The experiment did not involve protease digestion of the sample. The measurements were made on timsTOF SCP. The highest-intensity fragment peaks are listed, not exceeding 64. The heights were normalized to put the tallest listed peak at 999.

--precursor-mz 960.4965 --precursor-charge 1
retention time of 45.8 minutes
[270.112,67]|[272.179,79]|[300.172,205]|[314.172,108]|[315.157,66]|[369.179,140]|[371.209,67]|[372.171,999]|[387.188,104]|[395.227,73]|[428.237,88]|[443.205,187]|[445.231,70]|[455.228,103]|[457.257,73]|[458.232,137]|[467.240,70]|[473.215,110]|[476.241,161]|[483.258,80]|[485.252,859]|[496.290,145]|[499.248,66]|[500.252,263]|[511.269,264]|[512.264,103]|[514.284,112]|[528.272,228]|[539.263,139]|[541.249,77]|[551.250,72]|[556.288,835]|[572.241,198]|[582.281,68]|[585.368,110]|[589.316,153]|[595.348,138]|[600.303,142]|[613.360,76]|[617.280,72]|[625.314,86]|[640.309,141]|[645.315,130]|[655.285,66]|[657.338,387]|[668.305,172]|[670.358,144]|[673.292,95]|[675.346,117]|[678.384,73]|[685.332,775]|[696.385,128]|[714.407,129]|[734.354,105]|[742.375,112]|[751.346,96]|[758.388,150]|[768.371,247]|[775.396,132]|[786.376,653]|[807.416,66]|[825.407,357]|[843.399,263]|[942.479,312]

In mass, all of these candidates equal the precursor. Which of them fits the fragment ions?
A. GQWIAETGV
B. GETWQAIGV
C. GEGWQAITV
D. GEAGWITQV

Answer: A
The number of matched b and y ions is 9 for A, 3 for B, 2 for C and 1 for D.

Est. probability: 0.99
Peak identities:
372.17  b(3)
485.25  b(4)
556.29  b(5)
685.33  b(6)
786.38  b(7)
657.34  a(6)
942.48  precursor-H2O
500.25  internal WIAE
843.40  b(8)
768.37  b(7)-H2O
300.17  internal WI
668.31  b(6)-NH3
476.24  y(5)
589.32  y(6)
758.39  a(7)
539.26  b(5)-NH3
458.23  y(5)-H2O
775.40  y(7)
314.17  internal IAE
387.19  y(4)-H2O
272.18  internal WI-CO
457.26  a(4)
467.24  b(4)-H2O
371.21  internal WIA